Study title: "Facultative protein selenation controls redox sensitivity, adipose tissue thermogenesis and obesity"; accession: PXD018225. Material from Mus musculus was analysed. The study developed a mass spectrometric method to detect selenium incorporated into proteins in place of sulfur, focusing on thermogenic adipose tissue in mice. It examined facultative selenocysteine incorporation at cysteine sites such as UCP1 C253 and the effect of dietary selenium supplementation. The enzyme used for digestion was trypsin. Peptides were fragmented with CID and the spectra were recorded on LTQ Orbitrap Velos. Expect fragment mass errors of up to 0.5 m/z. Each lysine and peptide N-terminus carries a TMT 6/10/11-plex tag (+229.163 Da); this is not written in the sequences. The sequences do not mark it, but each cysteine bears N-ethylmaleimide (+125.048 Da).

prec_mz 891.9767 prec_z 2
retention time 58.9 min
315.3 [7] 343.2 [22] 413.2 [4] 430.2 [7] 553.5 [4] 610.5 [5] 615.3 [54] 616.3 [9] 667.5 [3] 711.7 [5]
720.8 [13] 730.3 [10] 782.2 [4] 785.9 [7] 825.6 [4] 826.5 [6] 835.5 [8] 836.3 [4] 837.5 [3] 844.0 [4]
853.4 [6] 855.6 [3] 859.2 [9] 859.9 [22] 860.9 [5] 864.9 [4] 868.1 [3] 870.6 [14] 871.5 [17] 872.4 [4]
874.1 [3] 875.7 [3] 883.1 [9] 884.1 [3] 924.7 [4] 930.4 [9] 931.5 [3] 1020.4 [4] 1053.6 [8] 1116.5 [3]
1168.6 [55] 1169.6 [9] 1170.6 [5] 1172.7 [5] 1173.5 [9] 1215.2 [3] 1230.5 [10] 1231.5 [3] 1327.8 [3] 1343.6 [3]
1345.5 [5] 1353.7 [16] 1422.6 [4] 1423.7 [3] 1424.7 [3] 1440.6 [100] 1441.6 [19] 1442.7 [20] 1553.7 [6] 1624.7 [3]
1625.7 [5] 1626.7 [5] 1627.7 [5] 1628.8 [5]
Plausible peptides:
#1 LPLGGWAEDGQPASR	very strong, 99%
Chemical formula: C76[13C]4H124N21[15N]O24
Calculated mass: 1781.9263 Da
Precursor mass error: +7.0 ppm
Matched intensity: 67%
Cleavages seen: 10 of 14
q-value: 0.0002
Protein match: Autophagy-related protein 9A (Atg9a, Q68FE2)
Observed mass: 1781.939 Da
Interpreted peaks:
315.3 [7](n/a) 343.2 [22](b1) 413.2 [4](y4-NH3) 430.2 [7](y4) 553.5 [4](b3) 610.5 [5](b4) 615.3 [54](y6) 616.3 [9](y6 isotope) 667.5 [3](b5) 711.7 [5](n/a)
720.8 [13](y14^2) 730.3 [10](y7) 782.2 [4](n/a) 785.9 [7](n/a) 825.6 [4](a6) 826.5 [6](n/a) 835.5 [8](b6-H2O) 836.3 [4](n/a) 837.5 [3](n/a) 844.0 [4](n/a)
853.4 [6](b6) 855.6 [3](n/a) 859.2 [9](y8) 859.9 [22](n/a) 860.9 [5](n/a) 864.9 [4](n/a) 868.1 [3](n/a) 870.6 [14](n/a) 871.5 [17](n/a) 872.4 [4](n/a)
874.1 [3](n/a) 875.7 [3](n/a) 883.1 [9](p-H2O^2) 884.1 [3](n/a) 924.7 [4](n/a) 930.4 [9](y9) 931.5 [3](y9 isotope) 1020.4 [4](n/a) 1053.6 [8](b8) 1116.5 [3](y10)
1168.6 [55](b9) 1169.6 [9](b9 isotope) 1170.6 [5](n/a) 1172.7 [5](n/a) 1173.5 [9](y11) 1215.2 [3](n/a) 1230.5 [10](y12) 1231.5 [3](y12 isotope) 1327.8 [3](n/a) 1343.6 [3](y13)
1345.5 [5](n/a) 1353.7 [16](b11) 1422.6 [4](y14-H2O) 1423.7 [3](n/a) 1424.7 [3](n/a) 1440.6 [100](y14) 1441.6 [19](y14 isotope) 1442.7 [20](n/a) 1553.7 [6](n/a) 1624.7 [3](n/a)
1625.7 [5](n/a) 1626.7 [5](n/a) 1627.7 [5](n/a) 1628.8 [5](n/a)